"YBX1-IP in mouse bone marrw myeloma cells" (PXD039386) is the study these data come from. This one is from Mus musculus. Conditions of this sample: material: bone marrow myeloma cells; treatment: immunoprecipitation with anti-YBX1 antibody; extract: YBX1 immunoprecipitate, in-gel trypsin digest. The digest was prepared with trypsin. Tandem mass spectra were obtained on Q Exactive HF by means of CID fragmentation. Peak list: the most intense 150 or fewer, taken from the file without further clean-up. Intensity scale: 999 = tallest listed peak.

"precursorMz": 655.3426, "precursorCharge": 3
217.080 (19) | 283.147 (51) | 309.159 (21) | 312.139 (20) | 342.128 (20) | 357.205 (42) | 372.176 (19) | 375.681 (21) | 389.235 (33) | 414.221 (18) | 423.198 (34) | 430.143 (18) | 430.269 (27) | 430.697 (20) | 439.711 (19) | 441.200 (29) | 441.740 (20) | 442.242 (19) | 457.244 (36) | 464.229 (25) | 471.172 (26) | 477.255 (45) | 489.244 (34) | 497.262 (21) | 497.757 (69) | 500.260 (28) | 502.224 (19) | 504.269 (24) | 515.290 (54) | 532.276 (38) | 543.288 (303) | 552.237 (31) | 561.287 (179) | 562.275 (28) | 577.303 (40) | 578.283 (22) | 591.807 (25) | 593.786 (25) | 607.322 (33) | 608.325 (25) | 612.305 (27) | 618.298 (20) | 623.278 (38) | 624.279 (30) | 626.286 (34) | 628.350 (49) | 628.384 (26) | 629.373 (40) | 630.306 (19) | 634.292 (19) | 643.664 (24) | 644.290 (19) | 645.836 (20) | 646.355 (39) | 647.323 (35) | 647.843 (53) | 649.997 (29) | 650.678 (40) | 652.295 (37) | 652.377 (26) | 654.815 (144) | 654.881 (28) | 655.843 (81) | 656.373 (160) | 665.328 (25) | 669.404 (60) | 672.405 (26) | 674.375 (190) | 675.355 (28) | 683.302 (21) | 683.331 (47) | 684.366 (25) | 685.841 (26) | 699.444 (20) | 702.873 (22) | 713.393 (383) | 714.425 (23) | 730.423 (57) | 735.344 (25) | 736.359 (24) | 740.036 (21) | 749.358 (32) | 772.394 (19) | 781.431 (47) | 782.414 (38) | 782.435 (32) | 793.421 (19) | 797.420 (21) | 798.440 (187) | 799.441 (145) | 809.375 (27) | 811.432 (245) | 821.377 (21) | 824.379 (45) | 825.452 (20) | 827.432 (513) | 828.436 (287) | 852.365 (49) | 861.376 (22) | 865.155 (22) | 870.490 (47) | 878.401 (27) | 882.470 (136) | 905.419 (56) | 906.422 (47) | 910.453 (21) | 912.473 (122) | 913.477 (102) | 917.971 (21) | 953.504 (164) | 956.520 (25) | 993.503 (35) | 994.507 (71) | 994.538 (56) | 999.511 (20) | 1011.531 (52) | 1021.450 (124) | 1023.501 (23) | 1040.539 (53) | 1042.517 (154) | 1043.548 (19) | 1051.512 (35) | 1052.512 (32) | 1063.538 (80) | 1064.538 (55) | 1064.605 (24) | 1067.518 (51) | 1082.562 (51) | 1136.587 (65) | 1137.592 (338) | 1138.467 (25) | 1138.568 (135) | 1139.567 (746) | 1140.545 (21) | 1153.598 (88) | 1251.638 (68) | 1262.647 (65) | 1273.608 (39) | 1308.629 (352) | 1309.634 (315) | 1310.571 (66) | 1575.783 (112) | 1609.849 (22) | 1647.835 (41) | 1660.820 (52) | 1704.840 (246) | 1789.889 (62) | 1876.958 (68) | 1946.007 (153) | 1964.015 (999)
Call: RGSLELGNPSAAHLGDELK
How sure: 99%
Modifications: none
Molecular formula: C83H138N26O29
Calculated mass: 1963.0123 Da
Precursor mass error: -3.2 ppm
Cleavages seen: 12 of 18
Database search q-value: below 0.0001
Taxon: Mus musculus
Measured neutral mass: 1963.006 Da
Residues the ladder does not order: R1-E5, L6-G7, L18-K19
What each peak is: 1964.02 [prec] | 827.43 [b8] | 713.39 [b7] | 1137.59 [y11] | 543.29 [b5] | 828.44 [b8 13C] | 1704.84 [b17] | 811.43 [y7] | 674.38 [y6] | 561.29 [y5] | 953.50 [y9] | 799.44 [a8] | 882.47 [y8] | 1575.78 [b16] | 1153.60 [b12] | 994.51 [b10-NH3] | 497.76 [b10-NH3++] | 1251.64 [y12] | 1136.59 [b12-NH3] | 1789.89 [y18-H2O] | 1040.54 [y10] | 1011.53 [b10] | 1082.56 [b11] | 283.15 [b3-H2O] | 477.26 [y9++] | 357.21 [b7++] | 577.30 [b12++] | 1273.61 [b13-NH3] | 993.50 [b10-H2O] | 423.20 [internal HLGD] | 389.24 [y3] | 464.23 [internal PSAAH] | 504.27 [y4] | 1023.50 [y10-NH3] | 702.87 [y14-NH3++] | 497.26 [b10-H2O++] | 645.84 [b13++] | 441.74 [y8++] | 442.24 [y8++ 13C] | 793.42 [y7-H2O] | 414.22 [b8++]